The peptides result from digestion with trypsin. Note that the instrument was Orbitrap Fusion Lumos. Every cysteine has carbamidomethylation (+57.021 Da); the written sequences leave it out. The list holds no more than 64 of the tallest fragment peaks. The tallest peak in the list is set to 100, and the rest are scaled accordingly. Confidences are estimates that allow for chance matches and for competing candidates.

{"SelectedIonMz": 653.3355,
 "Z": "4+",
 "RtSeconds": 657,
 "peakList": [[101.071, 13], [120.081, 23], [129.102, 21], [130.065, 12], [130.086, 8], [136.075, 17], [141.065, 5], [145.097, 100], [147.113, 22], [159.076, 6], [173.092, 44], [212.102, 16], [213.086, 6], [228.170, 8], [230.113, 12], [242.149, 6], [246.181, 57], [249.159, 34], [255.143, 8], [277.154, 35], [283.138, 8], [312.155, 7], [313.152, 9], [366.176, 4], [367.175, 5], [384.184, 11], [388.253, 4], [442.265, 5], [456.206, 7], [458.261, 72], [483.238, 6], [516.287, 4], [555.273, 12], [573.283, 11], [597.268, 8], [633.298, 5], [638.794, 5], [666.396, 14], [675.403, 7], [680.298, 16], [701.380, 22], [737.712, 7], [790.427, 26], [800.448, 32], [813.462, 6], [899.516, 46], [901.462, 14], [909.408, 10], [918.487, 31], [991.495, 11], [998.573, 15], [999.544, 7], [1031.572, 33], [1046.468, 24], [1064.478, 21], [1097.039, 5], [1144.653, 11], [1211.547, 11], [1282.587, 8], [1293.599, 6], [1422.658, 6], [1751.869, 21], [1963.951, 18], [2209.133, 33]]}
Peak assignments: a2 = 145.097; y4 = 458.261; y2 = 246.181; y8 = 899.516; b2 = 173.092; y20 = 2209.133; y7 = 800.448; F immonium = 120.081; y6 = 701.380; y1 = 147.113; y1-18 = 129.102; b3-18 = 212.102; b3 = 230.113; y5-18 = 555.273; b5-18 = 384.184; y5 = 573.283; b4-18 = 313.152; y1-17 = 130.086; y2-18 = 228.170; internal PDV = 312.155; internal KDPD = 456.206; internal DP = 213.086; internal GT = 159.076; internal GT-18 = 141.065; internal VVKD = 442.265
Proposed peptide: TAGTAPSGAHTEPWTFVVVKDPDVK [probable]
Mods: none
Elemental formula: C118H180N30O37
Precursor mass error: +0.1 ppm
Matched intensity: 54%
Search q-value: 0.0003
Neutral mass: 2609.313 Da
Order not fixed by the main ion series: T1-A2, T4-A5, P6-V17, P22-D23